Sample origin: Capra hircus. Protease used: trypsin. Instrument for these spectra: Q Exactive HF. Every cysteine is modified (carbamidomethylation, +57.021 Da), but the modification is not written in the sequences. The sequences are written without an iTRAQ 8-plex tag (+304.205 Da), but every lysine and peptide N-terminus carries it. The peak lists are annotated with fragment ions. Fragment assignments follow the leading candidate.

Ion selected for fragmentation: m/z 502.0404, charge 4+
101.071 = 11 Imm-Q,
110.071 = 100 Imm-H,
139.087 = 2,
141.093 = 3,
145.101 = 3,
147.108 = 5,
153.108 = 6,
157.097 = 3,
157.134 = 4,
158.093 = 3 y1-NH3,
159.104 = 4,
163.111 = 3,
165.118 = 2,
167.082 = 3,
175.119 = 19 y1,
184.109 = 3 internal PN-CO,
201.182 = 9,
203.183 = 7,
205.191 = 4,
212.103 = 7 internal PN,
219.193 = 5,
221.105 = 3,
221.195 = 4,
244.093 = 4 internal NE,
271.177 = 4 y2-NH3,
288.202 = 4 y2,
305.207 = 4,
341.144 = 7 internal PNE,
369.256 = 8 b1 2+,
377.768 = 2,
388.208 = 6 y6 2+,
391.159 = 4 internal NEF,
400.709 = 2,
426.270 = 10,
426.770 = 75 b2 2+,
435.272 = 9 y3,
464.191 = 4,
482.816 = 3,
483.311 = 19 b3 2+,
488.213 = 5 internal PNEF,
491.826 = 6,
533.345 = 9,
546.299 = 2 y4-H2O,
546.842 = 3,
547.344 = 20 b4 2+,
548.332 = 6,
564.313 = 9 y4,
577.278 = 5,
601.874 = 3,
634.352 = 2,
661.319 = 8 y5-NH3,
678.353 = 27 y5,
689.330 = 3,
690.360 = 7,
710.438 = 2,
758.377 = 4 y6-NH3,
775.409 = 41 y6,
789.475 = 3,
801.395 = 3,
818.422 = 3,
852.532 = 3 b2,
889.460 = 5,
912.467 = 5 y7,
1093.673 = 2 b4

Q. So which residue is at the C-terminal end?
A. That is arginine (R).

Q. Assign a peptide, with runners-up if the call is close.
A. KDLQHPNEFIR
Assignment confidence: high
Also possible: none

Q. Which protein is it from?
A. Coatomer subunit beta (COPB1, A0A452EUP0), residues 107 to 117; the same sequence is also encoded elsewhere (other genes: 2).

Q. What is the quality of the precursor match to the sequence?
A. The deviation from the calculated m/z of 502.0414 is -2.1 ppm.

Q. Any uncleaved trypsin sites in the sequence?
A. Total missed: 1 (after K1).

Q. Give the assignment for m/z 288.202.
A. m/z 288.202 = y2; the last 2 residues (IR), charge 1+.